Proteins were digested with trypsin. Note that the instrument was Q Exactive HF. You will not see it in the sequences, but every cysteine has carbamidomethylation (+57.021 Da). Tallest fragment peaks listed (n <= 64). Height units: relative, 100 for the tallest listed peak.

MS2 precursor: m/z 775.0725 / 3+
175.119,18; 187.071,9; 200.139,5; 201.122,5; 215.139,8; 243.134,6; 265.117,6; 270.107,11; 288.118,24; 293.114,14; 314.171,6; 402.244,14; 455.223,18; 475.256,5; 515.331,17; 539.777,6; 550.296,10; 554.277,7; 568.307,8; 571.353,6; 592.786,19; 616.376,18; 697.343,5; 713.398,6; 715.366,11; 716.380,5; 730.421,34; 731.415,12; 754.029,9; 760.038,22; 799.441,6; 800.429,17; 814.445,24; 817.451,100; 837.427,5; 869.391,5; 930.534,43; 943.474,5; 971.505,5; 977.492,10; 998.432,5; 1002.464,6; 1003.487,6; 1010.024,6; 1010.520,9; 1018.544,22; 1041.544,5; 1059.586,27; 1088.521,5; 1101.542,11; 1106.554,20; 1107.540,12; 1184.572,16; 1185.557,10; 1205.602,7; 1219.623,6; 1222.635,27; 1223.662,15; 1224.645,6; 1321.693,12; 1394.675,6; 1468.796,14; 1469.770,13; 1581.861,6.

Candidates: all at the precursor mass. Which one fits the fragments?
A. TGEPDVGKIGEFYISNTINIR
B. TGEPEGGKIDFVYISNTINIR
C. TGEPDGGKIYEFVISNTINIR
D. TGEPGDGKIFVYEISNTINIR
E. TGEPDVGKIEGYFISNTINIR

Answer D: TGEPGDGKIFVYEISNTINIR.

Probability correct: 99%
Peak identities: 175.119 = y_1 | 187.071 = internal GE | 201.122 = internal IS | 215.139 = internal TI | 243.134 = internal EI | 265.117 = internal YE-CO | 270.107 = b_3-H2O | 288.118 = b_3 | 293.114 = internal YE | 402.244 = y_3 | 455.223 = internal PGDGK | 515.331 = y_4 | 568.307 = internal PGDGKI | 616.376 = y_5 | 697.343 = b_13²⁺ | 713.398 = y_6-NH3 | 730.421 = y_6 | 799.441 = y_7-H2O | 800.429 = y_7-NH3 | 817.451 = y_7 | 930.534 = y_8 | 1010.024 = y_18-NH3²⁺ | 1010.520 = y_18-NH3²⁺ 13C | 1018.544 = y_18²⁺ | 1059.586 = y_9 | 1101.542 = b_11 | 1205.602 = y_10-NH3 | 1222.635 = y_10 | 1321.693 = y_11 | 1468.796 = y_12 | 1581.861 = y_13